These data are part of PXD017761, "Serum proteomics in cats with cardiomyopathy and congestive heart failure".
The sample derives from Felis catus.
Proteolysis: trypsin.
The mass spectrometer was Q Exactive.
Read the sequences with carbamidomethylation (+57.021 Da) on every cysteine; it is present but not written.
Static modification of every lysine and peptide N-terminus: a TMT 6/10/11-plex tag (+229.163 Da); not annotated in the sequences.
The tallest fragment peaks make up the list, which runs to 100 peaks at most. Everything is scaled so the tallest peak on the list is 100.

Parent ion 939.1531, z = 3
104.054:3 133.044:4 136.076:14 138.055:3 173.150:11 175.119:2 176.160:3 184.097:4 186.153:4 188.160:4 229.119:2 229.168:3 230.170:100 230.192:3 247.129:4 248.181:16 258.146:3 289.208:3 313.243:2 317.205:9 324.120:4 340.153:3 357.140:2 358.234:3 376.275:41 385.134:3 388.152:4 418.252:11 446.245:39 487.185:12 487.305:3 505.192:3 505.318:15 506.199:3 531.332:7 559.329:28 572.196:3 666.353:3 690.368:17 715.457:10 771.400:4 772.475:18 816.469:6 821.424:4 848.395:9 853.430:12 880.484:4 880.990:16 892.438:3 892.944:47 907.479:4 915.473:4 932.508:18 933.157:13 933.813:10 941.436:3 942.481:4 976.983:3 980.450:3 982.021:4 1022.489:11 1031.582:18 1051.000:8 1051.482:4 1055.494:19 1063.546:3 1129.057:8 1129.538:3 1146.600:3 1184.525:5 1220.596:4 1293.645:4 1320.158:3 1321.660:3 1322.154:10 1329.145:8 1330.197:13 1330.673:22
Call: SEIMYSDEKQDVCGPLEK
P(correct): 99%
Mods: only the fixed ones; Calculated mass: 2814.4388 Da; Explained intensity: 71%; Stretches of unproven order: S6-D7, P15-L16
Annotated peaks: 230.170 [intact tag], 892.944 [b11^2+], 376.275 [y1], 446.245 [b2], 559.329 [b3], 1055.494 [b7], 932.508 [y6], 772.475 [y5], 1031.582 [y7], 690.368 [b4], 880.990 [y11^2+], 505.318 [y2], 136.076 [Y immonium], 933.157 [prec-18^3+], 853.430 [b5], 1022.489 [b13^2+], 418.252 [a2], 715.457 [y4], 317.205 [b1], 1051.000 [b14^2+], 1129.057 [y15^2+], 531.332 [a3], 816.469 [y10^2+], 1184.525 [b8], 942.481 [b12^2+], 915.473 [y6-17], 771.400 [b9^2+], 1220.596 [b17^2+], 982.021 [y13^2+], 133.044 [C(cam) immonium], 1063.546 [y14^2+], 1146.600 [y8], 289.208 [a1], 487.305 [y2-18], 104.054 [M immonium], 358.234 [y4^2+]